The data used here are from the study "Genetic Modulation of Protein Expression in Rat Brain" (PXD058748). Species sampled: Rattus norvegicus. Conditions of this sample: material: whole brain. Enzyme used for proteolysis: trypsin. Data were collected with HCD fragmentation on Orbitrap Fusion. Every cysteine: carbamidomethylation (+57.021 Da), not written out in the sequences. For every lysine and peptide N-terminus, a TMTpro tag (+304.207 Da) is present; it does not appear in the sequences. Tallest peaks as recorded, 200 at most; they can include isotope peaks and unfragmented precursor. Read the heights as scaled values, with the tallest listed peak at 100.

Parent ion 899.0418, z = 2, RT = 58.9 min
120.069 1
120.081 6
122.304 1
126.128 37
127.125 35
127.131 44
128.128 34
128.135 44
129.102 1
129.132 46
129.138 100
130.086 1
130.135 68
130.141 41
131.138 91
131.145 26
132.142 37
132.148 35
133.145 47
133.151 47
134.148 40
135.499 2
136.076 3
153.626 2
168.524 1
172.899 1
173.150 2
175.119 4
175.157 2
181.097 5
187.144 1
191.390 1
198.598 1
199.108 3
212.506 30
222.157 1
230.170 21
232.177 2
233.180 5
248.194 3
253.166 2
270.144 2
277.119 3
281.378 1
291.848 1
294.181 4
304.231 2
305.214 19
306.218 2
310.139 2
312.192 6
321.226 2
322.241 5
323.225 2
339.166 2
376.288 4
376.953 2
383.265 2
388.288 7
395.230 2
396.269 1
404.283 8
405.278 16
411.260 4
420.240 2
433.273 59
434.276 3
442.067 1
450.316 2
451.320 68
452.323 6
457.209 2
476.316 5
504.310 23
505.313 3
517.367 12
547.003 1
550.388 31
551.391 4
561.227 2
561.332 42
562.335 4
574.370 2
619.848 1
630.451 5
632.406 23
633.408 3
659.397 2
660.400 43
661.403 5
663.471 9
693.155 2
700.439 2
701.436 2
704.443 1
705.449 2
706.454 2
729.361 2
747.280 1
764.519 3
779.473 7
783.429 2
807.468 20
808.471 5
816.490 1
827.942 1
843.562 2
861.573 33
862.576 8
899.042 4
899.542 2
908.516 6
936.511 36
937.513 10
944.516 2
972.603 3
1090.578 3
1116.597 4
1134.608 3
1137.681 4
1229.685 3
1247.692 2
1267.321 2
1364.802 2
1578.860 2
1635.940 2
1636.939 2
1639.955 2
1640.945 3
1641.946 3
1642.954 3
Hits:
1. QAGVFEPTIVK (very high)
PTMs: only the fixed ones; Formula: C71[13C]14H139N15[15N]4O22; Monoisotopic mass: 1796.0693 Da; Precursor error: -0.1 ppm; Share of listed intensity explained: 86%; Backbone bonds with an ion: 10 of 10; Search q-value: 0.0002; Organism: Rattus norvegicus; Precursor neutral mass: 1796.069 Da; Stretches of unproven order: none
Fragment ions: 120.081 is immonium F, 126.128 is tag reporter, 127.125 is tag reporter, 127.131 is tag reporter, 128.128 is tag reporter, 128.135 is tag reporter, 129.132 is tag reporter, 129.138 is tag reporter, 130.135 is tag reporter, 130.141 is tag reporter, 131.138 is tag reporter, 131.145 is tag reporter, 132.142 is tag reporter, 132.148 is tag reporter, 133.145 is tag reporter, 133.151 is tag reporter, 134.148 is tag reporter, 181.097 is internal-PT-H2O, 199.108 is internal-PT, 277.119 is internal-FE, 294.181 is internal-PTI-H2O, 305.214 is cleaved tag, 306.218 is cleaved tag iso1, 312.192 is internal-PTI, 405.278 is a1, 411.260 is internal-PTIV, 433.273 is b1, 434.276 is b1 iso1, 451.320 is y1, 452.323 is y1 iso1, 476.316 is a2, 504.310 is b2, 505.313 is b2 iso1, 550.388 is y2, 551.391 is y2 iso1, 561.332 is b3, 562.335 is b3 iso1, 632.406 is a4, 633.408 is a4 iso1, 660.400 is b4, 661.403 is b4 iso1, 663.471 is y3, 764.519 is y4, 779.473 is a5, 807.468 is b5, 808.471 is b5 iso1, 843.562 is y5-H2O, 861.573 is y5, 862.576 is y5 iso1, 899.042 is parent(2+), 899.542 is parent(2+) iso1, 908.516 is a6, 936.511 is b6, 937.513 is b6 iso1, 972.603 is y6-H2O, 1116.597 is b8-H2O, 1134.608 is b8, 1137.681 is y7, 1229.685 is b9-H2O, 1247.692 is b9, 1364.802 is y10